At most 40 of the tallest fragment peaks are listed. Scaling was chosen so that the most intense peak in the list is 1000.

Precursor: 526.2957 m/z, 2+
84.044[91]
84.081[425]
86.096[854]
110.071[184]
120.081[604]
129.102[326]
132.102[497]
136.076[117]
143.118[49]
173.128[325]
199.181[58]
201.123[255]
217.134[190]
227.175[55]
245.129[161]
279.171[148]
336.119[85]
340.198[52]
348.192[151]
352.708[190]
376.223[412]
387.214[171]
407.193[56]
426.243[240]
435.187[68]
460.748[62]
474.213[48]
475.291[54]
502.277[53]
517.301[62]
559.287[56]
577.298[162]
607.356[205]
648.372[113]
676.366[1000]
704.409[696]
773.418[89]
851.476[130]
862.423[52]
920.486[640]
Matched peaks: 132.102 (y1+), 279.171 (y2+), 376.223 (y3+), 475.291 (y4+), 577.298 (b5+), 676.366 (b6+), 773.418 (b7+), 387.214 (b7++), 920.486 (b8+), 460.748 (b8++), 559.287 (b5-H2O+), 648.372 (a6+), 217.134 (internal PF-CO), 245.129 (internal PF), 336.119 (internal YGD), 435.187 (internal YGDV), 84.081 (imm. K-NH3), 86.096 (imm. L/I), 120.081 (imm. F), 136.076 (imm. Y)
Top hit: KLYGDVPFI, 95%
Formula: C52H78N10O13
Precursor mass error: +1.8 ppm
Matched intensity: 64%
Source protein: CTP synthase 2 (CTPS2, Q9NRF8)
Residues: 466-474
Protein's organism: Homo sapiens
Neutral mass: 1050.577 Da
Residues whose order the peaks leave open: K1-D5

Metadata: Sample origin: Homo sapiens. The spectra come from peptides that were not subjected to protease digestion. Spectra were acquired by HCD fragmentation; the instrument was Orbitrap Fusion.